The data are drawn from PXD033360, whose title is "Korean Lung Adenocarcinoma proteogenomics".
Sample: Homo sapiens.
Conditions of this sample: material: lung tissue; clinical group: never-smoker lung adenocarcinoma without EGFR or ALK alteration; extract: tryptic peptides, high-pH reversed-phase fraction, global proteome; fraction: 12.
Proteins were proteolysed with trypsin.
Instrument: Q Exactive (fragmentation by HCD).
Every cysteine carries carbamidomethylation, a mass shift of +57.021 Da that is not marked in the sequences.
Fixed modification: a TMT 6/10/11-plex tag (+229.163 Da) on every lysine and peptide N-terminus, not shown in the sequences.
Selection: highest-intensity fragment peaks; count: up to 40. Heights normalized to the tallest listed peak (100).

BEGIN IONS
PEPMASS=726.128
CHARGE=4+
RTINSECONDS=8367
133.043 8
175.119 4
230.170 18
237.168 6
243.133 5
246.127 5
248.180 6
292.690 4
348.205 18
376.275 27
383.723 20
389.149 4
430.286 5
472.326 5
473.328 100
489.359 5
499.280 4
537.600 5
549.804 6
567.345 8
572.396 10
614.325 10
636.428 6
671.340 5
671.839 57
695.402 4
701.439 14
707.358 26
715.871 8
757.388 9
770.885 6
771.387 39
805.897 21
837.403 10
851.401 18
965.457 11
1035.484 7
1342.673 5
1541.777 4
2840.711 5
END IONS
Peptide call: KCSYTEDAQCIDGTIEVPK - near certain
Mods: only the fixed ones
Matched intensity: 70%
Backbone bonds with an ion: 12 of 18
Order not shown by the fragments: K1-Y4, I11-D12, G13-I15
Labelled peaks:
m/z 133.043: immonium C(cam)
m/z 230.170: whole tag
m/z 237.168: y2^2
m/z 243.133: int IE
m/z 376.275: y1
m/z 389.149: int CID
m/z 473.328: y2
m/z 499.280: b4^2
m/z 549.804: b5^2
m/z 572.396: y3
m/z 614.325: b6^2
m/z 671.839: b7^2
m/z 701.439: y4
m/z 707.358: b8^2
m/z 771.387: b9^2
m/z 851.401: b10^2
m/z 965.457: b12^2
m/z 1035.484: b14-H2O^2
m/z 1342.673: b7
m/z 1541.777: b9